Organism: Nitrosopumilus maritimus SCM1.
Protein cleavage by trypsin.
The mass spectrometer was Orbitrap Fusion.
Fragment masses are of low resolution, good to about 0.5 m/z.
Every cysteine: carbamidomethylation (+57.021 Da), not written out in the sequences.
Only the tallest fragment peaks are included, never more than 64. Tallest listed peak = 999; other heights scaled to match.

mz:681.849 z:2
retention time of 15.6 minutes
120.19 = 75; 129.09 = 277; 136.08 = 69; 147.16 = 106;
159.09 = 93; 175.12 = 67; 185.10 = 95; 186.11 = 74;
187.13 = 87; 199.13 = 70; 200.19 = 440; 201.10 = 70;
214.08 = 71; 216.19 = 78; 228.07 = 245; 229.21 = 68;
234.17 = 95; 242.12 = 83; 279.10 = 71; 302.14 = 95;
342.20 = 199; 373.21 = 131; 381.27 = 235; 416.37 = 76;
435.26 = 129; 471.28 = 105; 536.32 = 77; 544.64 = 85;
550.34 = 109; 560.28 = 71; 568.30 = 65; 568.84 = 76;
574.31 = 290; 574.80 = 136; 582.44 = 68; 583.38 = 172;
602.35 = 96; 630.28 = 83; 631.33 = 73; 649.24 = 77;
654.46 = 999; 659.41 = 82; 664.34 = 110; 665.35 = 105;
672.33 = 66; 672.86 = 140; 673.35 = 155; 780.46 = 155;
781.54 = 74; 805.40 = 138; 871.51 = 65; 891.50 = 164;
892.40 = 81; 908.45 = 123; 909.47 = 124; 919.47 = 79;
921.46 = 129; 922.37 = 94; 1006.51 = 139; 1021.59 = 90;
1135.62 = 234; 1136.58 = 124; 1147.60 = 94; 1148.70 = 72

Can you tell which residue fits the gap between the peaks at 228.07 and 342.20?
The distance between the peaks is 114.13, which fits the residue mass of asparagine (N), 114.04.

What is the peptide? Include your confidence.
NINIQMVDCKK [99%]

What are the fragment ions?
200.19 -> a2; 129.09 -> y1-H2O; 228.07 -> b2; 1135.62 -> y9; 342.20 -> b3; 583.38 -> b5; 891.50 -> y7-NH3; 780.46 -> y6; 672.86 -> p-H2O^2; 435.26 -> y3; 1136.58 -> y9 isotope; 908.45 -> y7; 550.34 -> y4; 147.16 -> y1; 1021.59 -> y8; 892.40 -> y7-NH3 isotope; 649.24 -> y5; 781.54 -> y6 isotope; 568.30 -> y9^2

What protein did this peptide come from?
Lysine biosynthesis enzyme LysX (Nmar_1295, A9A1L2), residues 27 to 37.

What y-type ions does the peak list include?
y1, y3, y4, y5, y6, y7, y8 and y9.

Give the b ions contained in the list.
b2, b3 and b5.